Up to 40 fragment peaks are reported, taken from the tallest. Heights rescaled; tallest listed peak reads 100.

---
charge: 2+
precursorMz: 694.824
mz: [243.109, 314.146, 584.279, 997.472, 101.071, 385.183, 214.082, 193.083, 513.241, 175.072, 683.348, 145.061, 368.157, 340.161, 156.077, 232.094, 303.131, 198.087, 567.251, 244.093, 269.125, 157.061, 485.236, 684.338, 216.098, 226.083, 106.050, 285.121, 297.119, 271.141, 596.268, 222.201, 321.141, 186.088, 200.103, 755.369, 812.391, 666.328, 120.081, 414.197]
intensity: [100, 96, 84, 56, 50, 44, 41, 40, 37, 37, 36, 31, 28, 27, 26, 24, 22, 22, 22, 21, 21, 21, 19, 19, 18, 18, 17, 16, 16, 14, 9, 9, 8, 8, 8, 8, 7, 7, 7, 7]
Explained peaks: 101.07 a1, 106.05 y1, 145.06 int. GS, 175.07 y2-H2O, 186.09 int. NA, 193.08 y2, 198.09 int. AGS-H2O, 200.10 int. AQ, 216.10 int. AGS, 226.08 b2-NH3, 232.09 y3-H2O, 243.11 b2, 244.09 int. EN, 271.14 int. AAQ, 297.12 b3-NH3, 303.13 y4-H2O, 314.15 b3, 321.14 y4, 368.16 b4-NH3, 385.18 b4, 414.20 int. AVEN, 513.24 b5, 567.25 b6-NH3, 584.28 b6, 666.33 b7-NH3, 683.35 b7, 812.39 b8, 997.47 b10
Leading candidate: (cam)-ANAAQAVENAAAGSS
Chance of being right: 75%
Other possibilities: other, 25%

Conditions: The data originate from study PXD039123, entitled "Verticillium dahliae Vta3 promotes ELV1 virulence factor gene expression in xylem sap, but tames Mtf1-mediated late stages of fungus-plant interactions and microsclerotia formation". Taxon: Verticillium dahliae JR2. Recorded for this sample: strain: JR2; material: mycelium; medium: potato dextrose medium; time: 5 days growth; extract: GFP-Trap pull-down eluate. Enzyme: trypsin. The mass spectrometer was Q Exactive HF. Processing: isotope clusters collapsed and converted to charge 1; other peaks left as measured.